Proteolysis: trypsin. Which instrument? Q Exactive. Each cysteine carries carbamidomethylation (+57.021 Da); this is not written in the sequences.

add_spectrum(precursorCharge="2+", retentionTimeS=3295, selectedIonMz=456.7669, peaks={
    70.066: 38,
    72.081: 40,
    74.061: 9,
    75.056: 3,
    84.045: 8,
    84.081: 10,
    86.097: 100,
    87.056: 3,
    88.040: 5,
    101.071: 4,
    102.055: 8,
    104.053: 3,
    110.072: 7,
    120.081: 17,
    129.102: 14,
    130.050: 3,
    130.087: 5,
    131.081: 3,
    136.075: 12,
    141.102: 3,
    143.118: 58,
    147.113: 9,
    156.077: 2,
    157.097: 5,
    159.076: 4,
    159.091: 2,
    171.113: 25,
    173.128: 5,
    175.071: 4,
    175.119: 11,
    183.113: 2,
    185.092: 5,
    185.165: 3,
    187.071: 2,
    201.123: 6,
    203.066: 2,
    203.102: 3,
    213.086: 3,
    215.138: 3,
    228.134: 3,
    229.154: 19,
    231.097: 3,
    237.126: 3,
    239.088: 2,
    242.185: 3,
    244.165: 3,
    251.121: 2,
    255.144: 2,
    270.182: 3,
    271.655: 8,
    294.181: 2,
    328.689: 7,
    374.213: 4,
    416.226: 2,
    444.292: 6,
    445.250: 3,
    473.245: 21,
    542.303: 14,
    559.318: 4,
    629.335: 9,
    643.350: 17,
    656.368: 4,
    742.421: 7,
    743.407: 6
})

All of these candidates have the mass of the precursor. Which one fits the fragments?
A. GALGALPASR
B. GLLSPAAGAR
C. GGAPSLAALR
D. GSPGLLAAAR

Candidate B.

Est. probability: 99%
Fragment annotation: 70.07 (imm(P)) | 86.10 (imm(L/I)) | 143.12 (a2) | 157.10 (internal SP-CO) | 171.11 (b2) | 173.13 (internal LS-CO) | 175.12 (y1) | 183.11 (internal LS-H2O) | 185.09 (internal SP) | 201.12 (internal LS) | 271.66 (y6 2+) | 374.21 (y4) | 445.25 (y5) | 542.30 (y6) | 629.34 (y7) | 742.42 (y8)